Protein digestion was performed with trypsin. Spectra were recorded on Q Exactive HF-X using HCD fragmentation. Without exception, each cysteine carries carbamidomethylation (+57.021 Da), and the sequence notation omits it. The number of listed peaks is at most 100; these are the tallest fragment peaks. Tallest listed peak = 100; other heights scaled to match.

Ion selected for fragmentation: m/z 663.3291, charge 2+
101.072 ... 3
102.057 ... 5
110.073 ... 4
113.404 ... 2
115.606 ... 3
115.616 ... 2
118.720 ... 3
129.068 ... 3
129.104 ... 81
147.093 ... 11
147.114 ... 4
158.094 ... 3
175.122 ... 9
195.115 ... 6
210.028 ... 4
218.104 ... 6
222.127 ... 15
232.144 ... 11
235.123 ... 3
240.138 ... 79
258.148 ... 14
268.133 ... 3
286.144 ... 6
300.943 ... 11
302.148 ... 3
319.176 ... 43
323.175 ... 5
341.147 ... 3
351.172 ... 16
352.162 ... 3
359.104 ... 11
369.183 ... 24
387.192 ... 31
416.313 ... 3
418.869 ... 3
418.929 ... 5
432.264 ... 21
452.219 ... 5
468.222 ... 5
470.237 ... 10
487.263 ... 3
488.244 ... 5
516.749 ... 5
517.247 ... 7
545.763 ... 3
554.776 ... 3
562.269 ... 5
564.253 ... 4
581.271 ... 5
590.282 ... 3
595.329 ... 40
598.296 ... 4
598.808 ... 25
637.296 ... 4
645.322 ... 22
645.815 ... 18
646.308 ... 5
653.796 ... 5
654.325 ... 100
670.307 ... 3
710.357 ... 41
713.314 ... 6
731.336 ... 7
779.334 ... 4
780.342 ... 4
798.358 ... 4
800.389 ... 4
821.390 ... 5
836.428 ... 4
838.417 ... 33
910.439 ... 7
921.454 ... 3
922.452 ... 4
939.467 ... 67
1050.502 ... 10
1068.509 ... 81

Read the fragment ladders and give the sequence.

The precursor, m/z 663.3291 with charge state 2+, has neutral mass 1324.644 Da.

y ladder (C-terminus first), start = water + proton (19.018):
y1 175.122: +156.104 = R
y2 232.144: +57.022 = G
y3 319.176: +87.032 = S
y4 432.264: +113.088 = L/I
y5 595.329: +163.065 = Y
y6 710.357: +115.028 = D
y7 838.417: +128.060 = Q
y8 939.467: +101.050 = T
y9 1068.509: +129.042 = E
Interval from the last y ion to the full peptide (MH+): 257.14 = a gap that could be E + K, or R + T

b ions read from the N-terminal end; the starting point is a proton (1.007):
b2 258.148: +257.141 = a gap that could be E + K, or R + T
b3 387.192: +129.044 = E
b4 488.244: +101.052 = T
b6 731.336: +243.092 = a gap that could be D + Q, or E + N, or G + W

What the steps support is [gap 257.141]ETQDYLSGR; they leave the rest open. Read L as L or I.

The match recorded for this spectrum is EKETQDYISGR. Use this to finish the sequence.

257.141: EK, 257.138 by calculation
Peptide mass: 1324.626 Da (calculated).

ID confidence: firm, 99%
Peak identities: Imm-Q = 101.072, a1 = 102.057, y1-17 = 158.094, y1 = 175.122, y2 = 232.144, b2-18 = 240.138, b2 = 258.148, y3-17 = 302.148, y3 = 319.176, b3-18 = 369.183, b3 = 387.192, y4 = 432.264, y8^2 = 470.237, b4 = 488.244, y5 = 595.329, b5-18 = 598.296, y10^2 = 598.808, precursor-18^2 = 654.325, y6 = 710.357, b6-18 = 713.314, b6 = 731.336, y7-17 = 821.390, y7 = 838.417, y8-18 = 921.454, y8 = 939.467, y9-18 = 1050.502, y9 = 1068.509